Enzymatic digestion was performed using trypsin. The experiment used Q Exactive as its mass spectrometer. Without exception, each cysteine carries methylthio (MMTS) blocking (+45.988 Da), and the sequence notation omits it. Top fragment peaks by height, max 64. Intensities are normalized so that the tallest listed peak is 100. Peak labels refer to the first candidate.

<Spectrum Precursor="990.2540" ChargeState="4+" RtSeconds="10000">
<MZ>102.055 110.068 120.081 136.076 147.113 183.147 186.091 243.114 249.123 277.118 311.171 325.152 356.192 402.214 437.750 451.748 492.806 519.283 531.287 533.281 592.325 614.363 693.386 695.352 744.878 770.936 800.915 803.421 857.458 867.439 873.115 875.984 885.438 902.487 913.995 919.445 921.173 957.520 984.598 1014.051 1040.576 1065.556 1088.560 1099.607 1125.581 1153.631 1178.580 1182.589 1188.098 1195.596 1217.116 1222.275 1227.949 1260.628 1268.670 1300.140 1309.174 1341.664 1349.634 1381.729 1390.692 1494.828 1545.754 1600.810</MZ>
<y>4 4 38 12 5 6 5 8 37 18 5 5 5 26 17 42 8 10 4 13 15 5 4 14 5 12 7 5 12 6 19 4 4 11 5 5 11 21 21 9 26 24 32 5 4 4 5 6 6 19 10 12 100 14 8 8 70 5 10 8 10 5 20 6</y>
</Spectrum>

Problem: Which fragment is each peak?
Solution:
147.113 → y1 +K
984.598 → y8
492.806 → y8++
1099.607 → y9 +D
614.363 → y10++ +K
1600.810 → y13 +EED
800.915 → y13++
857.458 → y14++ +L
913.995 → y15++ +I
957.520 → y16++ +S
1014.051 → y17++ +L
1088.560 → y18++ +C
1217.116 → y21++ +GTV
1260.628 → y22++ +S
1309.174 → y23++ +P
873.115 → y23+++
1390.692 → y24++ +Y
1125.581 → y29+++
1195.596 → y31+++ +PL
1227.949 → y32+++ +P
277.118 → b2 +FE
1178.580 → b10
1341.664 → b11 +Y
1300.140 → b23-NH3++
249.123 → a2
311.171 → internal PNV
592.325 → internal PPLFH
102.055 → Imm-E
110.068 → Imm-H
120.081 → Imm-F
136.076 → Imm-Y

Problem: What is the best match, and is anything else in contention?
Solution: FEPPLFHPNVYPSGTVCLSILEEDKDWRPAITIK
Estimated confidence: 99%
Next best: none found

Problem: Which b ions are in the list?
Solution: b2, b10 and b11.

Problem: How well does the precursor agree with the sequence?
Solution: Error in ppm: +0.6 (calculated m/z 990.2534).